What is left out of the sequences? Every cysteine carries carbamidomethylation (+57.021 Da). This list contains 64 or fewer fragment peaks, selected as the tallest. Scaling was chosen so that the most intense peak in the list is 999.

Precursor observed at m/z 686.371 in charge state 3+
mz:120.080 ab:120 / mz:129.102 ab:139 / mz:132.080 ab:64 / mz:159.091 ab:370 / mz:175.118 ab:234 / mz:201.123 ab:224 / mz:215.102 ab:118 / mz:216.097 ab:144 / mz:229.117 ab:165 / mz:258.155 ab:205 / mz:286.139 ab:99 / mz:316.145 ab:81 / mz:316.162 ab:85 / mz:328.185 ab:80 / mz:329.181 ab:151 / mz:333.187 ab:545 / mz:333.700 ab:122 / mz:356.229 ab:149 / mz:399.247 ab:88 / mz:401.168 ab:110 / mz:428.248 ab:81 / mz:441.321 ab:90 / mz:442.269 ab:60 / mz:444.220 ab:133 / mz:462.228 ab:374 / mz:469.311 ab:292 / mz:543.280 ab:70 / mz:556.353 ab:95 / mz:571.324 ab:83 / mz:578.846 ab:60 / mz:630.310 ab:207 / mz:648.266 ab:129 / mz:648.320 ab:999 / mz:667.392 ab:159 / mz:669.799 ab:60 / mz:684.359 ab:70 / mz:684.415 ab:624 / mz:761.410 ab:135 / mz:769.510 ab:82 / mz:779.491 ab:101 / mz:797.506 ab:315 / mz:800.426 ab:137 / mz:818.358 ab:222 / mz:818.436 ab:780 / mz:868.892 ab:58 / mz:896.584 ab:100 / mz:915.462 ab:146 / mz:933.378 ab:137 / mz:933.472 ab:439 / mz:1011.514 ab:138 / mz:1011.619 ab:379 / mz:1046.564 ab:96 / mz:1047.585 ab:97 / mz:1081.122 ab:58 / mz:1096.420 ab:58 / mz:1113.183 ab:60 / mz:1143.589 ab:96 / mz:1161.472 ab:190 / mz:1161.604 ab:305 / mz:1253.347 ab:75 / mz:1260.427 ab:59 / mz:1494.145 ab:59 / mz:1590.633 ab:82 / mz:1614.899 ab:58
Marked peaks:
ion	m/z
y1	175.12
y3	333.19
y4	462.23
y5	648.32
b3	356.23
b4	469.31
b5	556.35
b6	684.42
b7^2	399.25
y2-18	258.16
y3-17	316.16
y4-18	444.22
y5-18	630.31
y5-17^2	316.15
b6-18^2	333.70
b7-18	779.49
b17-17^2	933.47
a4	441.32
int. LS	201.12
int. VD	215.10
int. SQ	216.10
int. DI	229.12
int. IDG	286.14
int. IVD	328.19
int. LSQ	329.18
int. DIDG	401.17
int. NILS	428.25
int. ILSQ	442.27
Imm-W	159.09
Leading candidate: KNILSQIVDIDGIWEGTR (99%)
Modified residues: none
Chemical formula: C91H149N25O29
Calculated mass: 2056.0953 Da
Share of listed intensity explained: 57%
Protein's organism: Homo sapiens
Observed mass: 2056.091 Da
Order taken from the database: K1-I3, V8-I13, G16-T17

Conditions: Derived from Homo sapiens. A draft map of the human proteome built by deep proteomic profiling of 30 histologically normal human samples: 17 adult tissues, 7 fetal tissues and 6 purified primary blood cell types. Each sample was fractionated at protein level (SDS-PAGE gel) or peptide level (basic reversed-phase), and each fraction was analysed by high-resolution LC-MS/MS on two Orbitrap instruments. The sample: clinical group: histologically normal; time: adult; material: pancreas; extract: SDS-PAGE gel protein fractionation; method: gel fractionation, LTQ Orbitrap Elite; fraction: 14. The sample was digested using trypsin. Fragmentation = HCD.